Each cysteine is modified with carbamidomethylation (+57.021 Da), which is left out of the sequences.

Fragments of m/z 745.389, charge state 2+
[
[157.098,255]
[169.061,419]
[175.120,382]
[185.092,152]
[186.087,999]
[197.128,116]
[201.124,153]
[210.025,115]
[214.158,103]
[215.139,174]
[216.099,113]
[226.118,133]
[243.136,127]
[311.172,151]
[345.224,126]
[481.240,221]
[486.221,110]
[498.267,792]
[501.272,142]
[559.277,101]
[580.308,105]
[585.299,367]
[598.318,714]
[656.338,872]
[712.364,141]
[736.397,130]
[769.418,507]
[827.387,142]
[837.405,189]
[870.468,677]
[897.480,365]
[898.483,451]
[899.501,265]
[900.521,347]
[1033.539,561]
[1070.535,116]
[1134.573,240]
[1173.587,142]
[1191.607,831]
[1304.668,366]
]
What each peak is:
internal-SP-CO 157.098
b2-NH3+ 169.061
y1+ 175.120
internal-SP 185.092
b2+ 186.087
internal-TI-H2O 197.128
internal-TI 215.139
y4-NH3+ 481.240
y4+ 498.267
y10-NH3++ 559.277
y5+ 585.299
y6+ 656.338
y7+ 769.418
y8+ 870.468
y9+ 1033.539
y10+ 1134.573
y11-H2O+ 1173.587
y11+ 1191.607
y12+ 1304.668
Proposed peptide: GQLGTYTIASPPER [99%]
Modified residues: none | Calculated monoisotopic mass: 1488.7573 Da | Explained intensity: 66% | From protein: Dedicator of cytokinesis protein 7 (DOCK7, Q96N67) | Protein positions: 1416-1429 | Neutral mass: 1488.763 Da

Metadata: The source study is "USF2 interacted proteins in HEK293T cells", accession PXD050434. Biological source: Homo sapiens. Peptides were produced with trypsin as the protease. The instrument was Orbitrap Exploris 240, and the fragmentation method was HCD.